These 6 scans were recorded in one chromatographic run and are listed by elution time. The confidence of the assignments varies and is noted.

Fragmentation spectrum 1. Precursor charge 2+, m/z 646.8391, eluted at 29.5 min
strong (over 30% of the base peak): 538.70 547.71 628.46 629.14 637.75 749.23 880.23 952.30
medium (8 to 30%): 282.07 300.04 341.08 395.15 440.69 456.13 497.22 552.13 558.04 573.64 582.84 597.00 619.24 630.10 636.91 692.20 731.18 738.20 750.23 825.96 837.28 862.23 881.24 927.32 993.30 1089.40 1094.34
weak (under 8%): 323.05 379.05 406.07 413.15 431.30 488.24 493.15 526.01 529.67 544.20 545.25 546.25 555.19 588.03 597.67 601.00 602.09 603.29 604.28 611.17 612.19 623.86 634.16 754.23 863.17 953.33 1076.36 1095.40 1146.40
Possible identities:
1) VVTIMGHVDHGK: 0.99
Assigned peaks: parent-H2O^2+ (637.75), y10^2+ (547.71), y7 (749.23), y8 (880.23), b9 (952.30), y10-H2O^2+ (538.70), y10 (1094.34), y3 (341.08), y6 (692.20), b8 (837.28), y9^2+ (497.22), y9 (993.30), y8 13C (881.24), b10 (1089.40), y8-H2O (862.23), b4-H2O (395.15), y7 13C (750.23), y8^2+ (440.69), b3-H2O (282.07), b7 (738.20), y7-H2O (731.18), b3 (300.04), y4 (456.13), b11^2+ (573.64), y5 (555.19), y10 13C (1095.40), b9 13C (953.33), b4 (413.15), y3-H2O (323.05), y10-H2O (1076.36), b5 (544.20), b11 (1146.40)

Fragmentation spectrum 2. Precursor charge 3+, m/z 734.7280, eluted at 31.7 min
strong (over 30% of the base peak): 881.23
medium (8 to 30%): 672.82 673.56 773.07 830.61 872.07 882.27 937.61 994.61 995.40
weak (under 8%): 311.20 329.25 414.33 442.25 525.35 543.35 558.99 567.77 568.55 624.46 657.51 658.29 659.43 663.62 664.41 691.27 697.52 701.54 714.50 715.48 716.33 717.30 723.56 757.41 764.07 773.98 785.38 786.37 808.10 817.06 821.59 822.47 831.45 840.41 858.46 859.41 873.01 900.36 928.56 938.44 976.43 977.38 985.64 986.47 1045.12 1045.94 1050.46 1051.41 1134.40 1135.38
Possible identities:
1) ITNITDVTPIPHN[Deamidated]GCRPPKK: 0.90
Assigned peaks: y16^2+ (881.23), y18^2+ (994.61), y15^2+ (830.61), y14^2+ (773.07), y17^2+ (937.61), y12^2+ (672.82), y16-H2O^2+ (872.07), y10^2+ (567.77), y13^2+ (723.56), y7 (785.38), y19^2+ (1045.12), b4 (442.25), b3 (329.25), b6 (658.29), b7 (757.41), y10 (1134.40), b3-H2O (311.20), y8 (900.36), y7 13C (786.37), y10 13C (1135.38)

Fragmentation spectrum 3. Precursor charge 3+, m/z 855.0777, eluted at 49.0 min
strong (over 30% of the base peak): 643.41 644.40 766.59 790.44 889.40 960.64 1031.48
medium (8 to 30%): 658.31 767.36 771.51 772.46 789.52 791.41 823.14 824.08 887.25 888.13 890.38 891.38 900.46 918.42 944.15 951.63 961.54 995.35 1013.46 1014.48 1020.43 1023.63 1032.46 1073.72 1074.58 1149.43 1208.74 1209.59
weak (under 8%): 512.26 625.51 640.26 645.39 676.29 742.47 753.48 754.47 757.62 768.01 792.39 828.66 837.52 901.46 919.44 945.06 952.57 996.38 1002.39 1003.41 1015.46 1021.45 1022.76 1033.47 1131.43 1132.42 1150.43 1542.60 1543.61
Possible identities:
1) TTDVTGTIELPEGVEMVM[Oxidation]PGDNIK at M+1: 0.55
Assigned peaks: y6 (643.41), y14^2+ (766.59), y7 (790.44), y8 (889.40), b10 (1031.48), b18^2+ (960.64), y6 13C (644.40), y15^2+ (823.14), b17^2+ or y16^2+ (887.25), b23^2+ (1208.74), b10-H2O (1013.46), y7 13C (791.41), y8 13C (890.38), b10 13C (1032.46), y17^2+ (944.15), y20^2+ (1073.72), b9 (918.42), b10-H2O 13C (1014.48), b8 (789.52), b18-H2O^2+ (951.63), y10 (1149.43), y9 (1020.43), b9-H2O (900.46), b7-H2O or b13^2+ (658.31), b7 (676.29), b9 13C (919.44), y10 13C (1150.43), y9 13C (1021.45), b15 (1542.60), b9-H2O 13C (901.46), b15 13C (1543.61), b16^2+ (837.52)

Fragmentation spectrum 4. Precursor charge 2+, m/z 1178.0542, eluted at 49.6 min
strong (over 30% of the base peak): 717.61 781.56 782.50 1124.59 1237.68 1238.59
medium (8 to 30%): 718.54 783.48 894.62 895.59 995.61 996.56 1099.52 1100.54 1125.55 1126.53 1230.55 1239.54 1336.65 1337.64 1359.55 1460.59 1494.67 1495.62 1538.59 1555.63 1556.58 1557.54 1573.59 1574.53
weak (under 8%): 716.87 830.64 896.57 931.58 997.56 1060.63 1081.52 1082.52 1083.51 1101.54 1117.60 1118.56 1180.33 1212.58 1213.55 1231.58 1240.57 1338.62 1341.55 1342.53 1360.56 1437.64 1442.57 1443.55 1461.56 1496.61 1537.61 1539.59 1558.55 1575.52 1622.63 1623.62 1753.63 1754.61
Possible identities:
1) EDNIEMQGTVLETLPNTM[Oxidation]FR at M+1: 0.98
Assigned peaks: y6 (781.56), y10 (1237.68), y6 13C (782.50), y10 13C (1238.59), y9 (1124.59), y8 (995.61), y7 (894.62), y9 13C (1125.55), b14-H2O (1555.63), y13 (1494.67), b14 (1573.59), y8 13C (996.56), b14 13C (1574.53), y13 13C (1495.62), y7 13C (895.59), b10-H2O (1099.52), y11 (1336.65), y11 13C (1337.64), b13 (1460.59), b11 (1230.55), b12 (1359.55), b13 13C (1461.56), b10 (1117.60), b13-NH3 (1443.55), b13-H2O (1442.57), b12 13C (1360.56), b11-H2O (1212.58), b11 13C (1231.58), y12 (1437.64), b12-NH3 (1342.53), b10 13C (1118.56), b12-H2O (1341.55)

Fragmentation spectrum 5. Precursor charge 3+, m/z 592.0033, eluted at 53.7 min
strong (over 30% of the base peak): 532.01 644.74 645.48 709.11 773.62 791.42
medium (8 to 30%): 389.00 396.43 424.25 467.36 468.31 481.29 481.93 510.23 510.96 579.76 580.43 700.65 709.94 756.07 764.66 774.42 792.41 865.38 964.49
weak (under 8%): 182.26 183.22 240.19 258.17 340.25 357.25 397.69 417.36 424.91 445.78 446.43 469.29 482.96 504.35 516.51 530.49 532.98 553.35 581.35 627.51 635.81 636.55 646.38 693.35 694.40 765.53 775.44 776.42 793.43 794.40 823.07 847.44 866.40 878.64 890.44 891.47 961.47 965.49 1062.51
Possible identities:
1) QVEQILTAVFNINKR at M+1: 0.99
Assigned peaks: y13^2+ (773.62), y12^2+ (709.11), y11^2+ (644.74), y9^2+ (532.01), y6 (791.42), y8^2+ (481.29), y6 13C (792.41), b4-NH3 (468.31), y6^2+ (396.43), y13-H2O^2+ (764.66), b8-H2O (865.38), b9-H2O (964.49), y7^2+ (445.78), y7 (890.44), b6-H2O (693.35), y4 (530.49), y8 (961.47), b7-H2O (794.40), y3 (417.36), b9-H2O 13C (965.49), b8-H2O 13C (866.40), y14^2+ (823.07), b3 (357.25), b4-NH3 13C (469.29), y9 (1062.51), y7 13C (891.47)

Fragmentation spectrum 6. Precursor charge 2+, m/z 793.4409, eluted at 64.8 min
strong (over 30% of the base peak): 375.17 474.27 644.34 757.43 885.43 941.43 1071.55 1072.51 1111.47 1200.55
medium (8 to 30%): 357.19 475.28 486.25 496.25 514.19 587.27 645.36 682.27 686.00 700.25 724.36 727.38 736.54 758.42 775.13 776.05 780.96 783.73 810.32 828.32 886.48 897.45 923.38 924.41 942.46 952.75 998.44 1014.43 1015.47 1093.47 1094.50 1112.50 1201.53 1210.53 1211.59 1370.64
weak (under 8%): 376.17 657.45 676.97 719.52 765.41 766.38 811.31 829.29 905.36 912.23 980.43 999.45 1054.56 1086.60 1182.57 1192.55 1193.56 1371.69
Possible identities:
1) LTGLEGEQLGIVSLR at M+1: 0.90
Assigned peaks: y6 (644.34), y10 (1071.55), y4 (474.27), y8 (885.43), y11 (1200.55), y7 (757.43), y3 (375.17), y10 13C (1072.51), b9 (941.43), b11 (1111.47), b12 (1210.53), y6 13C (645.36), y11 13C (1201.53), y5 (587.27), y13^2+ (686.00), y9 (1014.43), y8 13C (886.48), b9-H2O (923.38), b8 (828.32), y14^2+ (736.54), b11 13C (1112.50), b12 13C (1211.59), y7 13C (758.42), parent-H2O^2+ (783.73), b9 13C (942.46), b5 (514.19), b11-H2O (1093.47), b7-H2O (682.27), y4 13C (475.28), b10 (998.44), y9 13C (1015.47), b7 (700.25), b8-H2O (810.32), b5-H2O (496.25), y13 (1370.64), a4 (357.19), a5 (486.25), b12-H2O (1192.55), y12^2+ (657.45), y13-H2O^2+ (676.97), b10 13C (999.45), b10-H2O (980.43), y13 13C (1371.69), y3 13C (376.17), b8 13C (829.29), y10-NH3 (1054.56)

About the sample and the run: Experimental condition: material: in vitro translated Nanoluc protein. Proteins were subjected to digestion with trypsin. Tandem mass spectra were obtained on LTQ Orbitrap Velos by means of CID fragmentation. Fragment tolerance: 0.5 m/z.